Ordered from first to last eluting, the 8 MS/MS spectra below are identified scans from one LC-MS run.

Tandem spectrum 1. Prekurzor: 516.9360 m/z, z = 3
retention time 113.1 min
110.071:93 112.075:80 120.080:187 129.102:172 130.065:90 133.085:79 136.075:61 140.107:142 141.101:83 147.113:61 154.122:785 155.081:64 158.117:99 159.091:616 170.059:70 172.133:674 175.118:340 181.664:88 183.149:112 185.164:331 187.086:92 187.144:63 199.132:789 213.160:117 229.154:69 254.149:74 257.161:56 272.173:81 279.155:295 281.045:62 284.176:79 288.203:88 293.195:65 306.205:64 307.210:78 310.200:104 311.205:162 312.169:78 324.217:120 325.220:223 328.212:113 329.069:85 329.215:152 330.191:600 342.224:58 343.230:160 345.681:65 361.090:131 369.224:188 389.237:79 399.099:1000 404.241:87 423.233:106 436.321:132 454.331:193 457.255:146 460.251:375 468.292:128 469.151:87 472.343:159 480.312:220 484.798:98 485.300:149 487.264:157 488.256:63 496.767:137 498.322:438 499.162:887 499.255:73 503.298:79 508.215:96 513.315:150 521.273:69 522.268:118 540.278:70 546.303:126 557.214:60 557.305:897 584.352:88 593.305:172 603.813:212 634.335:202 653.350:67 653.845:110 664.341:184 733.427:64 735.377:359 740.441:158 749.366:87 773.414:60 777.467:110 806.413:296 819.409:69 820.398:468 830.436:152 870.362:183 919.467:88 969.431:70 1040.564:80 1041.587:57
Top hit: ALEHAAAAAWPGVER (high)
Calculated monoisotopic mass: 1547.7845 Da
Mass error: +1.1 ppm
Bonds covered: 8 of 14
Protein match: Probable histone acetyltransferase Rv0428c (Rv0428c, P96274)
Order not shown by the fragments: A1-A5, G12-E14
Matched peaks: 175.118 [y1]; 460.251 [y4]; 557.305 [y5]; 279.155 [y5²⁺]; 522.268 [b5]; 593.305 [b6]; 664.341 [b7]; 735.377 [b8]; 806.413 [b9]; 540.278 [y5-NH3]; 254.149 [int. PGV]; 110.071 [imm(H)]; 159.091 [imm(W)]

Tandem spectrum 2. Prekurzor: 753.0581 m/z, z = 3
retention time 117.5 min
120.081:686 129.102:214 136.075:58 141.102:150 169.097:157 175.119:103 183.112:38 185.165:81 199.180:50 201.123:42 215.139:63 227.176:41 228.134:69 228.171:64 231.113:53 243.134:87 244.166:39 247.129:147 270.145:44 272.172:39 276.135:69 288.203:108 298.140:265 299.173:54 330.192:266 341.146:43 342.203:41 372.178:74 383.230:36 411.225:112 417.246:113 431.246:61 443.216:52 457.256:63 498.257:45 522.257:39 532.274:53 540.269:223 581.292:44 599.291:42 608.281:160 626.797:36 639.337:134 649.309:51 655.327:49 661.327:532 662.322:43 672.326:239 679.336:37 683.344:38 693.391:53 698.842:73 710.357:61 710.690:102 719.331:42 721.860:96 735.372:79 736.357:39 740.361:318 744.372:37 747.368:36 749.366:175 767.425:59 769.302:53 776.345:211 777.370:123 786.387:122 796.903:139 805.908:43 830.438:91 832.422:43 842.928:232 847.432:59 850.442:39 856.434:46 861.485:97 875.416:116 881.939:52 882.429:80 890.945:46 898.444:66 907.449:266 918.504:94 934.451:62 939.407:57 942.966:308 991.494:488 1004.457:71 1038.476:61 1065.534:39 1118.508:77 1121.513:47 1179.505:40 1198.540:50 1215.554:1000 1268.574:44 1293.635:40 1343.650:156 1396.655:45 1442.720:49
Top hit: AGVAGGGEDGKPATEVTITSVLLD (fairly high)
Calculated monoisotopic mass: 2256.1485 Da
Mass error: +1.7 ppm
Bonds covered: 8 of 23
Protein match: Probable peptidyl-prolyl cis-trans isomerase B (ppiB, P9WHW1)
Order not shown by the fragments: A1-V3, G5-E15, S20-L22, L23-D24
Matched peaks: 247.129 [y2]; 861.485 [y8]; 228.134 [b3]; 299.173 [b4]; 649.309 [b15²⁺]; 1396.655 [b16]; 698.842 [b16²⁺]; 749.366 [b17²⁺]; 805.908 [b18²⁺]; 856.434 [b19²⁺]; 342.203 [y3-H2O]; 942.966 [y19-NH3²⁺]; 740.361 [b17-H2O²⁺]; 796.903 [b18-H2O²⁺]; 847.432 [b19-H2O²⁺]; 890.945 [b20-H2O²⁺]
Likely co-fragmented peptide: GAFPAELEVKPNEVDEDELR (3+, m/z 753.04): 175.119 [y1]; 276.135 [b3]; 288.203 [y2]; 417.246 [y3]; 532.274 [y4]; 776.345 [y6]; 875.416 [y7]; 1004.457 [y8]; 1118.508 [y9]; 1215.554 [y10]; 1343.650 [y11]; 1442.720 [y12]

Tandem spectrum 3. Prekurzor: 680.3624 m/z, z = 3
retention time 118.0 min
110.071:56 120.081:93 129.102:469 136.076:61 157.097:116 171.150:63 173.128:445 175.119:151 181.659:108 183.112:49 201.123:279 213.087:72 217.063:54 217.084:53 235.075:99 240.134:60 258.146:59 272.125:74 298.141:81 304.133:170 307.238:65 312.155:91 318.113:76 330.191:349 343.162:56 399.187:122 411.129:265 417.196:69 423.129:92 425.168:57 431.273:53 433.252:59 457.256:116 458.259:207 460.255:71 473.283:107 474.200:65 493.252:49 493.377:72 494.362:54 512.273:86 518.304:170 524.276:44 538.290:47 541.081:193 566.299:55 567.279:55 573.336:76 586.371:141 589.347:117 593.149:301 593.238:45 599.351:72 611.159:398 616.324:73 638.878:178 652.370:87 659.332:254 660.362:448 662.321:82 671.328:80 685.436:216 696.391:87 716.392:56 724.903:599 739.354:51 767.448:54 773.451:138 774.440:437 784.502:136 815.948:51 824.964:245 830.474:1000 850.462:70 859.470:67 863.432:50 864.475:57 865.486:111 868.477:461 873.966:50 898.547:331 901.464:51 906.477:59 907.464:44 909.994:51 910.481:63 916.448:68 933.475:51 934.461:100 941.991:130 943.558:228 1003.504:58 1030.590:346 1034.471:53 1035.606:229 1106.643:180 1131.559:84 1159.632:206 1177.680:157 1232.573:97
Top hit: GVM(ox)STVGDVAAHNVVLGQIR (high)
Calculated monoisotopic mass: 2038.0630 Da
Mass error: +1.2 ppm
Bonds covered: 16 of 19
Order not shown by the fragments: G1-V2, G17-I19
Matched peaks: 175.119 [y1]; 473.283 [y4]; 586.371 [y5]; 685.436 [y6]; 784.502 [y7]; 898.547 [y8]; 1035.606 [y9]; 518.304 [y9²⁺]; 1106.643 [y10]; 1177.680 [y11]; 589.347 [y11²⁺]; 638.878 [y12²⁺]; 696.391 [y13²⁺]; 724.903 [y14²⁺]; 774.440 [y15²⁺]; 824.964 [y16²⁺]; 868.477 [y17²⁺]; 941.991 [y18²⁺]; 157.097 [b2]; 304.133 [b3]; 716.392 [y14-NH3²⁺]; 815.948 [y16-H2O²⁺]; 859.470 [y17-H2O²⁺]; 909.994 [y18-CH4SO²⁺]; 933.475 [y18-NH3²⁺]; 240.134 [b3-CH4SO]; 474.200 [b5-H2O]; 129.102 [a2]; 258.146 [int. TVG]; 272.125 [int. VGD]; 343.162 [int. GDVA]; 110.071 [imm(H)]
Likely co-fragmented peptide: SLESLGISLEGVR (2+, m/z 680.38): 201.123 [b2]; 417.196 [b4]; 460.255 [y4]; 573.336 [y5]; 773.451 [y7]; 830.474 [y8]; 943.558 [y9]; 1030.590 [y10]; 1159.632 [y11]

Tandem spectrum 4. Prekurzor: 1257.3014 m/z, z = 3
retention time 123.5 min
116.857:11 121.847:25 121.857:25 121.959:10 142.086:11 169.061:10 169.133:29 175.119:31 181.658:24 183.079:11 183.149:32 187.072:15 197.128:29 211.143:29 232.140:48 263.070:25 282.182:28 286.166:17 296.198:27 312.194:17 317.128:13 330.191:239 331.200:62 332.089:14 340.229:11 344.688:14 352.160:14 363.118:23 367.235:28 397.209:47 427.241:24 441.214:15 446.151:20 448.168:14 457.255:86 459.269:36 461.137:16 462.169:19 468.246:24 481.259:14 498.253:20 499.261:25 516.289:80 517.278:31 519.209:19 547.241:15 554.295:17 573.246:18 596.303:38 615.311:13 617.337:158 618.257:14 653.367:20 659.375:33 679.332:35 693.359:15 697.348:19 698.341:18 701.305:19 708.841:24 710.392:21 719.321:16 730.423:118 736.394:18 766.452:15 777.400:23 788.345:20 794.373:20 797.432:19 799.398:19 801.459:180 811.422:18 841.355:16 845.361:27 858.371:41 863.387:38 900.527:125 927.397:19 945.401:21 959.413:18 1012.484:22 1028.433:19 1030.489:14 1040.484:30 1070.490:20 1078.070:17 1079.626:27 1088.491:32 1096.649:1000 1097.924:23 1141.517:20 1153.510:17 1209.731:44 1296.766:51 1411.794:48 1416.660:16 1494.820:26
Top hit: VGVC(cam)MATSGPGATNLVTPLADAQM(ox)DSIPVVAITGQVGR (fairly high)
Calculated monoisotopic mass: 3768.8849 Da
Mass error: -0.7 ppm
Bonds covered: 16 of 37
Protein match: Acetolactate synthase large subunit IlvB1 (ilvB1, P9WG41)
Order not shown by the fragments: V1-M5, A6-T7, S8-A12, T13-L15, V16-M24, P28-V29, Q35-V36
Matched peaks: 175.119 [y1]; 232.140 [y2]; 459.269 [y4]; 516.289 [y5]; 617.337 [y6]; 730.423 [y7]; 801.459 [y8]; 900.527 [y9]; 1096.649 [y11]; 1209.731 [y12]; 1296.766 [y13]; 1411.794 [y14]; 547.241 [b5]; 719.321 [b7]; 1088.491 [b12]; 1416.660 [b15]; 499.261 [y5-NH3]; 1079.626 [y11-NH3]; 1494.820 [y15-CH4SO]; 701.305 [b7-H2O]; 788.345 [b8-H2O]; 845.361 [b9-H2O]; 169.133 [int. PV-CO]; 183.149 [int. PL-CO]; 187.072 [int. AD]; 197.128 [int. PV]; 211.143 [int. PL]; 263.070 [int. M(ox)D]; 282.182 [int. PLA]; 296.198 [int. PVV]; 312.194 [int. TPL]; 317.128 [int. GVC(cam)]; 363.118 [int. C(cam)MA]; 367.235 [int. PVVA]; 397.209 [int. PLAD]; 448.168 [int. GVC(cam)M]; 462.169 [int. DAQM(ox)]; 468.246 [int. PLADA]; 554.295 [int. PGATNL]; 596.303 [int. PLADAQ]

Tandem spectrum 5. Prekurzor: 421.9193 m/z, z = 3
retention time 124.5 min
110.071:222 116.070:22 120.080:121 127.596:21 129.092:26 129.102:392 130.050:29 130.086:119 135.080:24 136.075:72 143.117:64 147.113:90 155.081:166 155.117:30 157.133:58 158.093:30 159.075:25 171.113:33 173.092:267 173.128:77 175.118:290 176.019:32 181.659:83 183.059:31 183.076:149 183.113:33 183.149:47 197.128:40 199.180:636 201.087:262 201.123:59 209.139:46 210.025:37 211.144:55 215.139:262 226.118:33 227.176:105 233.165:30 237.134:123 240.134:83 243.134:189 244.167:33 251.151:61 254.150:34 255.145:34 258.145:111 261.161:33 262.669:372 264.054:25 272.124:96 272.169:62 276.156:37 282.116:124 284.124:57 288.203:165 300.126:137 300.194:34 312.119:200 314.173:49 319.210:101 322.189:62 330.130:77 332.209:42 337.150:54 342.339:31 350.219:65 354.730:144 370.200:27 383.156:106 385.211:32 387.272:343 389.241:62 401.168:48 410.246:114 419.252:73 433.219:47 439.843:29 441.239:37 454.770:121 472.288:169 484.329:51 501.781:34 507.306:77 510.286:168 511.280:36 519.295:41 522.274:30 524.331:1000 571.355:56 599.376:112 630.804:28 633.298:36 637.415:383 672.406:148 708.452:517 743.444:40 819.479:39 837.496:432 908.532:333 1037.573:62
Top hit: LLEAEAIHVIR (high)
Calculated monoisotopic mass: 1262.7347 Da
Mass error: +1.1 ppm
Bonds covered: 9 of 10
Protein match: Sulfate adenylyltransferase subunit 2 (cysD, P9WIK1)
Order not shown by the fragments: none
Matched peaks: 175.118 [y1]; 288.203 [y2]; 387.272 [y3]; 524.331 [y4]; 262.669 [y4²⁺]; 637.415 [y5]; 319.210 [y5²⁺]; 708.452 [y6]; 354.730 [y6²⁺]; 837.496 [y7]; 419.252 [y7²⁺]; 908.532 [y8]; 454.770 [y8²⁺]; 1037.573 [y9]; 519.295 [y9²⁺]; 227.176 [b2]; 158.093 [y1-NH3]; 507.306 [y4-NH3]; 819.479 [y7-H2O]; 410.246 [y7-H2O²⁺]; 510.286 [y9-H2O²⁺]; 199.180 [a2]; 173.092 [int. EA-CO]; 183.076 [int. EA-H2O]; 201.087 [int. EA]; 209.139 [int. HV-CO]; 215.139 [int. LE-CO]; 237.134 [int. HV]; 243.134 [int. LE]; 251.151 [int. IH]; 272.124 [int. AEA]; 312.119 [int. EAE-H2O]; 314.173 [int. LEA]; 322.189 [int. AIH]; 330.130 [int. EAE]; 350.219 [int. IHV]; 385.211 [int. AEAI]; 401.168 [int. EAEA]; 110.071 [imm(H)]

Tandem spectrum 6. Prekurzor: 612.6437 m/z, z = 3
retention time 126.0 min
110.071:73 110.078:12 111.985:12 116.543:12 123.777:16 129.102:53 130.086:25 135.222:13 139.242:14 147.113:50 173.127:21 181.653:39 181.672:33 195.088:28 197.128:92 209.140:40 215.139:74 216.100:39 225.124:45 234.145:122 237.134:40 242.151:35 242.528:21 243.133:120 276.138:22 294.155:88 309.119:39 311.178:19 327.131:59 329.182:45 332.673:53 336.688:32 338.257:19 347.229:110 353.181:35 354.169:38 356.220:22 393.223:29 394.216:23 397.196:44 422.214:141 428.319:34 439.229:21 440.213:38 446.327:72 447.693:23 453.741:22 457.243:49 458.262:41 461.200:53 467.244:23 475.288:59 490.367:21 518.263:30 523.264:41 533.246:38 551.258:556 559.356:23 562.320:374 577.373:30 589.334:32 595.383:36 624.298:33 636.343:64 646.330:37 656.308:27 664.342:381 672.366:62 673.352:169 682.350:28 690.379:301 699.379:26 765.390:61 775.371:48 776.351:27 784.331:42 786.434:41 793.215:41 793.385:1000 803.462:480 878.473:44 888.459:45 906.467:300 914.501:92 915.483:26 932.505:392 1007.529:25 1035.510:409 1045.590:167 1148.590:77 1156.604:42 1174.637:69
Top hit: HVMSDVDHIGGVPVVM(ox)K (fairly high)
Calculated monoisotopic mass: 1834.9070 Da
Mass error: +1.2 ppm
Bonds covered: 6 of 16
Protein match: Dihydroxy-acid dehydratase (ilvD, P9WKJ5)
Order not shown by the fragments: H1-V2, M3-D7, I9-V12, P13-V14, V15-M16
Matched peaks: 147.113 [y1]; 393.223 [y3]; 589.334 [y5]; 458.262 [y9²⁺]; 237.134 [b2]; 784.331 [b7]; 461.200 [b8²⁺]; 624.298 [b12²⁺]; 129.102 [y1-H2O]; 130.086 [y1-NH3]; 276.138 [y2-H2O]; 682.350 [y13-H2O²⁺]; 209.140 [a2]; 110.071 [imm(H)]

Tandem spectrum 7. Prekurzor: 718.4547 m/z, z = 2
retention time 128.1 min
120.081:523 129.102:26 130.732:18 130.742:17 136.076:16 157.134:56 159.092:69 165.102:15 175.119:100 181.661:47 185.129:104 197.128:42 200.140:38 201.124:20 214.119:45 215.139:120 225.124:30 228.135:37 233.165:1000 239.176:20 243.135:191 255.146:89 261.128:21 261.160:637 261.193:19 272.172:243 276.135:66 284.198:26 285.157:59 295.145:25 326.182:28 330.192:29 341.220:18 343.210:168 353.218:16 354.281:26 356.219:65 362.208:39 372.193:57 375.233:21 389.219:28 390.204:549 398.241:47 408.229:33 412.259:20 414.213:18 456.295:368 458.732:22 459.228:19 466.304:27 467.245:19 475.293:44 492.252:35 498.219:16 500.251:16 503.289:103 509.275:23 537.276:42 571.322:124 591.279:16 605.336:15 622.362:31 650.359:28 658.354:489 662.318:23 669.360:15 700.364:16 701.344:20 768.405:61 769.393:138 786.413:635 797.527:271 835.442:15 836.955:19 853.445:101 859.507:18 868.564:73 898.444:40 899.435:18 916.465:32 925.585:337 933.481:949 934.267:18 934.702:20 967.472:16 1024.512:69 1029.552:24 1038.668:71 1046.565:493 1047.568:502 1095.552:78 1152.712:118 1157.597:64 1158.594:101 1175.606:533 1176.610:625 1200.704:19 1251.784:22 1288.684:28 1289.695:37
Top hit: IAVNLGAPVLLTVR (fairly high)
Calculated monoisotopic mass: 1434.8922 Da
Mass error: +1.8 ppm
Bonds covered: 8 of 13
Protein match: Phosphate acetyltransferase (pta, P9WHP1)
Order not shown by the fragments: I1-A2, P8-L11, T12-V13
Matched peaks: 175.119 [y1]; 375.233 [y3]; 797.527 [y7]; 868.564 [y8]; 925.585 [y9]; 1038.668 [y10]; 1152.712 [y11]; 1251.784 [y12]; 185.129 [b2]; 284.198 [b3]; 398.241 [b4]; 622.362 [b7-NH3]; 157.134 [a2]
Likely co-fragmented peptide: FLELFQSDLAPR (2+, m/z 718.38): 261.160 [b2]; 272.172 [y2]; 343.210 [y3]; 390.204 [b3]; 456.295 [y4]; 503.289 [b4]; 571.322 [y5]; 650.359 [b5]; 658.354 [y6]; 786.413 [y7]; 933.481 [y8]; 1046.565 [y9]; 1175.606 [y10]; 1288.684 [y11]

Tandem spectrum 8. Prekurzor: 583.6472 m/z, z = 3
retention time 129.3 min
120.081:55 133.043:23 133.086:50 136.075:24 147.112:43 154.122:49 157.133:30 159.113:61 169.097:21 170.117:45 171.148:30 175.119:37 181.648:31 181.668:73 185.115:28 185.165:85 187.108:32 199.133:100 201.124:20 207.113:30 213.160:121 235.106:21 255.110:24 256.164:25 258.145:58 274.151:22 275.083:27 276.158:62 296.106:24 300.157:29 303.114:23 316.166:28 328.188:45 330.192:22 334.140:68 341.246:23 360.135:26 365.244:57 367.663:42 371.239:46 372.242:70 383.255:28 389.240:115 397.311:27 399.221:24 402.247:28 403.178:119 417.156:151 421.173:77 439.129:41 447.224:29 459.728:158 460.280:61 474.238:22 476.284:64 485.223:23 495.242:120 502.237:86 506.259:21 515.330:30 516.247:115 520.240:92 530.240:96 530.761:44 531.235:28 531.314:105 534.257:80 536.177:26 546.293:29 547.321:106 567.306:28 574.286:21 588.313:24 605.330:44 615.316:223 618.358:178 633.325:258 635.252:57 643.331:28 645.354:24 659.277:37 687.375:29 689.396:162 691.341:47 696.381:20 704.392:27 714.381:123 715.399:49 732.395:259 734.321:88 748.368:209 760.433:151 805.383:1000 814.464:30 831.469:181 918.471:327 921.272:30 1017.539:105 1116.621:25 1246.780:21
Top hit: VSFADLVVLGGC(cam)AAIEK (high)
Calculated monoisotopic mass: 1747.9179 Da
Mass error: +1.1 ppm
Bonds covered: 13 of 16
Protein match: Catalase-peroxidase (katG, P9WIE5)
Order not shown by the fragments: V1-S2, F3-D5
Matched peaks: 147.112 [y1]; 276.158 [y2]; 389.240 [y3]; 460.280 [y4]; 531.314 [y5]; 691.341 [y6]; 748.368 [y7]; 805.383 [y8]; 918.471 [y9]; 1017.539 [y10]; 1116.621 [y11]; 187.108 [b2]; 520.240 [b5]; 633.325 [b6]; 732.395 [b7]; 831.469 [b8]; 258.145 [y2-H2O]; 169.097 [b2-H2O]; 316.166 [b3-H2O]; 502.237 [b5-H2O]; 615.316 [b6-H2O]; 714.381 [b7-H2O]; 159.113 [a2]; 605.330 [a6]; 185.165 [int. LV-CO]; 207.113 [int. SF-CO]; 213.160 [int. LV]; 235.106 [int. SF]; 256.164 [int. AAI]; 275.083 [int. GGC(cam)]; 300.157 [int. ADL]; 303.114 [int. C(cam)AA]; 328.188 [int. DLV]; 334.140 [int. FAD]; 360.135 [int. GC(cam)AA]; 399.221 [int. ADLV]; 421.173 [int. SFAD]; 447.224 [int. FADL]; 120.081 [imm(F)]; 133.043 [imm(C(cam))]

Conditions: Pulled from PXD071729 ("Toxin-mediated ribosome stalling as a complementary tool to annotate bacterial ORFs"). Sample organism: Mycobacterium tuberculosis H37Rv. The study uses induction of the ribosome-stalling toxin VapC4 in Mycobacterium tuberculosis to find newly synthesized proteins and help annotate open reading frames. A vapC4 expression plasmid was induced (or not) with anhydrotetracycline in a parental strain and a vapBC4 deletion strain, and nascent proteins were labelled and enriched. Proteolysis was carried out with trypsin. Data were collected on Orbitrap Eclipse.